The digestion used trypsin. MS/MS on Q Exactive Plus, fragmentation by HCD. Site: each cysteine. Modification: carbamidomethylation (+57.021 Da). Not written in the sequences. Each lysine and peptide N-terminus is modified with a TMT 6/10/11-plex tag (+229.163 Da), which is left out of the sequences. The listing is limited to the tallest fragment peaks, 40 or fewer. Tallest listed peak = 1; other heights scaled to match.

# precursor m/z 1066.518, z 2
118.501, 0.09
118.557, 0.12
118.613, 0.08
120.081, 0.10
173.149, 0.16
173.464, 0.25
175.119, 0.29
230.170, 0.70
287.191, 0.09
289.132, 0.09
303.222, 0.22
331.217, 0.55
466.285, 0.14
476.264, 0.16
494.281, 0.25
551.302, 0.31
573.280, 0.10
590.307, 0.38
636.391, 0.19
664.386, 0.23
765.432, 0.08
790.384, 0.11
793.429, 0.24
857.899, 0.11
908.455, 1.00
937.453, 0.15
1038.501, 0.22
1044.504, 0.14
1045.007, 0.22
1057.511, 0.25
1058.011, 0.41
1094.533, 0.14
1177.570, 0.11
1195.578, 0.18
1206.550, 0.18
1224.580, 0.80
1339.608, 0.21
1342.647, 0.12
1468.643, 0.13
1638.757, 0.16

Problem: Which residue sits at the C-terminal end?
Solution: R, that is, arginine.

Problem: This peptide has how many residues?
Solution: The peptide has 16 residues.

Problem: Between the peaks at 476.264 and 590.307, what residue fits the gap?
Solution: The peaks are 114.043 apart, matching asparagine (N) with residue mass 114.043.

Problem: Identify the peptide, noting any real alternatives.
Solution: TYGLEDWTFAENGLMR
Conf.: secure, 99%
Also possible: none in contention

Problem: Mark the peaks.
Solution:
| m/z | ion |
|---|---|
| 175.119 | y1 |
| 476.264 | y4 |
| 590.307 | y5 |
| 790.384 | y7 |
| 937.453 | y8 |
| 1038.501 | y9 |
| 1224.580 | y10 |
| 1339.608 | y11 |
| 1468.643 | y12 |
| 1638.757 | y14 |
| 331.217 | b1 |
| 494.281 | b2 |
| 551.302 | b3 |
| 664.386 | b4 |
| 793.429 | b5 |
| 908.455 | b6 |
| 1094.533 | b7 |
| 1195.578 | b8 |
| 1342.647 | b9 |
| 289.132 | y2-NH3 |
| 573.280 | y5-NH3 |
| 1177.570 | b8-H2O |
| 303.222 | a1 |
| 466.285 | a2 |
| 636.391 | a4 |
| 765.432 | a5 |
| 1057.511 | parent-H2O^2 |
| 1058.011 | parent-NH3^2 |
| 120.081 | Imm-F |
| 230.170 | intact tag |

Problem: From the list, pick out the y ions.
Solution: y1, y4, y5, y7, y8, y9, y10, y11, y12 and y14.

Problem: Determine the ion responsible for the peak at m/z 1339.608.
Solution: The identity of the m/z 1339.608 peak is y11: the last 11 residues (DWTFAENGLMR), charge 1+.

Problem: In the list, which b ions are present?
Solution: b1, b2, b3, b4, b5, b6, b7, b8 and b9.